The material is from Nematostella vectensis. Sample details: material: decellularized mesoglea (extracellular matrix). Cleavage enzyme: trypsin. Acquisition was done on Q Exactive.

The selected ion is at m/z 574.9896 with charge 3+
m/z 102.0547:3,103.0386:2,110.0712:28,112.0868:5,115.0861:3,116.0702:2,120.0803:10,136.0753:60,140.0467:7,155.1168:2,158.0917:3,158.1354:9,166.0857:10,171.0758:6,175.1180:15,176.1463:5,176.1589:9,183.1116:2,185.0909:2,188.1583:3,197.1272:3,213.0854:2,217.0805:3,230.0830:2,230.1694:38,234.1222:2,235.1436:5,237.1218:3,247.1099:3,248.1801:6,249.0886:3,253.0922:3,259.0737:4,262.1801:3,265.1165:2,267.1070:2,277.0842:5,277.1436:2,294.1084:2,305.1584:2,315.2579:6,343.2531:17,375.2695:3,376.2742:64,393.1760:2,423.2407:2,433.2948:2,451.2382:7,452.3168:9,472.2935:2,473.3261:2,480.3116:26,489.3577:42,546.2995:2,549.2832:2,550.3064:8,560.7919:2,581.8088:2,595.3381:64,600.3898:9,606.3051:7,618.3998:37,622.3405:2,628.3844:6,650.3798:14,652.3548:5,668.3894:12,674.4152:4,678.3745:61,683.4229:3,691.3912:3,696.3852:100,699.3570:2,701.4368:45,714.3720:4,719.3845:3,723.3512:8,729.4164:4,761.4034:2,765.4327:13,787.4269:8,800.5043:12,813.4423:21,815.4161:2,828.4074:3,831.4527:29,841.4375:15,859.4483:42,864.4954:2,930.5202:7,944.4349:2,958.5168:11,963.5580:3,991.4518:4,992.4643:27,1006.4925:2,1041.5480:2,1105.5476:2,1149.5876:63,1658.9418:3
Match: [TMT6plex]-IHDTYVM[Oxidation]ELK[TMT6plex] (firm)
PTMs: a TMT 6/10/11-plex tag on the N-terminus, oxidation on M7 and a TMT 6/10/11-plex tag on K10
Chemical formula: C72[13C]8H129N15[15N]2O22S
Theoretical neutral mass: 1721.9428 Da
Precursor error: +2.4 ppm
Bond coverage: 9 of 9
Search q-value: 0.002
Species: Nematostella vectensis
Observed mass: 1721.947 Da
Peak identities:
m/z 102.0547: E immonium
m/z 110.0712: H immonium
m/z 136.0753: Y immonium
m/z 217.0805: int. DT
m/z 230.1694: cleaved tag
m/z 237.1218: int. TY-CO
m/z 247.1099: int. VM[Oxidation]
m/z 249.0886: int. M[Oxidation]E-CO
m/z 253.0922: int. HD
m/z 259.0737: int. M[Oxidation]E-H2O
m/z 265.1165: int. TY
m/z 277.0842: int. M[Oxidation]E
m/z 315.2579: a(1)
m/z 343.2531: b(1)
m/z 376.2742: y(1)
m/z 452.3168: a(2)
m/z 480.3116: b(2)
m/z 489.3577: y(2)
m/z 595.3381: b(3)
m/z 600.3898: y(3)-H2O
m/z 618.3998: y(3)
m/z 668.3894: a(4)
m/z 678.3745: b(4)-H2O
m/z 696.3852: b(4)
m/z 701.4368: y(4)-CH4SO
m/z 765.4327: y(4)
m/z 800.5043: y(5)-CH4SO
m/z 831.4527: a(5)
m/z 841.4375: b(5)-H2O
m/z 859.4483: b(5)
m/z 864.4954: y(5)
m/z 930.5202: a(6)
m/z 958.5168: b(6)
m/z 1041.5480: b(7)-CH4SO
m/z 1105.5476: b(7)